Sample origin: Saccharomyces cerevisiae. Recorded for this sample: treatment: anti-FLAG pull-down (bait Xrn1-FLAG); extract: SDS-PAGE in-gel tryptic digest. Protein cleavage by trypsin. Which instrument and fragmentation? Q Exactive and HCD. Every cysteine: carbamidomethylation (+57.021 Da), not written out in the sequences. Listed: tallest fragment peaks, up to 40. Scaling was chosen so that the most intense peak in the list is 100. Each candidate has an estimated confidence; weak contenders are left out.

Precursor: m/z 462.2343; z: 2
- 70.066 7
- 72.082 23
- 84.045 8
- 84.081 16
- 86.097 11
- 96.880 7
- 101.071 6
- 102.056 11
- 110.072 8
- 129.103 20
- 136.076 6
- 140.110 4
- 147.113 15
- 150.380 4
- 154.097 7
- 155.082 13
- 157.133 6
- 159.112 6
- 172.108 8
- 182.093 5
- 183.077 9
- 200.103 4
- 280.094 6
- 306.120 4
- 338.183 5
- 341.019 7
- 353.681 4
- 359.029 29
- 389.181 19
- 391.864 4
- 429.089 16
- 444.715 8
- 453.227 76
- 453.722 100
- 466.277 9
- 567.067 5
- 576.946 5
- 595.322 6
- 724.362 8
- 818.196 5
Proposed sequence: QAEEYRK
Match confidence: probable, 95%
Modified residues: none; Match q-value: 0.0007; Protein: RNA polymerase-associated protein CTR9 (CTR9, P89105); Residues: 942-948; Species: Saccharomyces cerevisiae; Precursor neutral mass: 922.454 Da; Order not shown by the fragments: Q1-A2, Y5-R6
Fragment assignments: imm E-H2O (84.045); imm K-NH3 (84.081); a1 (101.071); imm E (102.056); y1-H2O (129.103); imm Y (136.076); y1 (147.113); a2 (172.108); b2-H2O (182.093); b2-NH3 (183.077); b2 (200.103); y5-H2O++ (353.681); b6++ (389.181); p-H2O++ (453.227); p-NH3++ (453.722); y3 (466.277); y4 (595.322); y5 (724.362)